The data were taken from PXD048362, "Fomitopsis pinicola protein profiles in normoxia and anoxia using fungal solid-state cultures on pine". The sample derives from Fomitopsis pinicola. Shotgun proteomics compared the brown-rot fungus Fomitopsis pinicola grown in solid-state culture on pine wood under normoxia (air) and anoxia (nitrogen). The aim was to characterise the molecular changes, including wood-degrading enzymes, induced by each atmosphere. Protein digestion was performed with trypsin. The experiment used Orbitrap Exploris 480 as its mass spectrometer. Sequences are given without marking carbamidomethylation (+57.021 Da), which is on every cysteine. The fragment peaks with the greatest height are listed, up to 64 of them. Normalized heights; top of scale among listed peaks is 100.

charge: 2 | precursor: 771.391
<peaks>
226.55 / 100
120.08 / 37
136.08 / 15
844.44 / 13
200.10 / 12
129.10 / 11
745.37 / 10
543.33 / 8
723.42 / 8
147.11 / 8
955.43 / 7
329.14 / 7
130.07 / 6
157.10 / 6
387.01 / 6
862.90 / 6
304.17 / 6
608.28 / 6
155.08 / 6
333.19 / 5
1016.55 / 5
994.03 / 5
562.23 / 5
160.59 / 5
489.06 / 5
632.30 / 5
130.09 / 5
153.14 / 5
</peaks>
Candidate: AQEWGDLAQPLWK
Confidence: fairly confident
PTMs: none
Formula: C72H104N18O20
Monoisotopic mass: 1540.7674 Da
Cleavages seen: 5 of 12
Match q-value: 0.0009
From protein: NECAP PHear domain-containing protein (FOMPIDRAFT_1024413, S8FL39)
Position in protein: 35-47
Residues the ladder does not order: A1-Q2, W4-Q9, P10-L11
Marked peaks:
b2 200.10
y1-H2O 129.10
y4 543.33
y1 147.11
b3 329.14
y2 333.19
y1-NH3 130.09